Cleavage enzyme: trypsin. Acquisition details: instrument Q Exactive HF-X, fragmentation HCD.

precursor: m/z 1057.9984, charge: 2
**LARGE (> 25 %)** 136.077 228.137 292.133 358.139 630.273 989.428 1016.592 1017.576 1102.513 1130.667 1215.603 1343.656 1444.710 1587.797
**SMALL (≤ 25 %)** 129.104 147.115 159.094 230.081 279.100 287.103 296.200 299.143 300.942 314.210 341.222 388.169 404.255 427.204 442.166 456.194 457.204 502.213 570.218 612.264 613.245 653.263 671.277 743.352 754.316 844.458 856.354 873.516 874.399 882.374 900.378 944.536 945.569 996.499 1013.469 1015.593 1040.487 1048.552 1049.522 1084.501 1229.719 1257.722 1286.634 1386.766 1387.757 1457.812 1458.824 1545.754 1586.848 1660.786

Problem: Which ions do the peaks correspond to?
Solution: 136.077 = Imm-Y; 292.133 = b3; 1102.513 = y9; 1215.603 = y10; 1343.656 = y12; 989.428 = y8; 630.273 = y5; 1444.710 = y13; 502.213 = y4; 743.352 = y6; 388.169 = y3; 1286.634 = y11; 874.399 = y7; 613.245 = y5-NH3; 442.166 = internal YYD; 900.378 = b9; 1660.786 = y15; 653.263 = b6-H2O; 882.374 = b9-H2O; 612.264 = y5-H2O; 754.316 = b7-H2O; 671.277 = b6; 1545.754 = y14; 279.100 = internal YD; 1013.469 = b10; 1084.501 = y9-H2O

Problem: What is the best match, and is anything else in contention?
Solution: AGYYDTTGALLDMIQNHTM, probability 99%

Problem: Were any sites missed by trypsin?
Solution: Missed sites: 0.

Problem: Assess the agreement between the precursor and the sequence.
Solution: Compared with the calculated m/z (1057.9797), the error amounts to +17.7 ppm.

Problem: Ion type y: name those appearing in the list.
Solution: y3, y4, y5, y6, y7, y8, y9, y10, y11, y12, y13, y14 and y15.

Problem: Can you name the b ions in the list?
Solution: b3, b6, b9 and b10.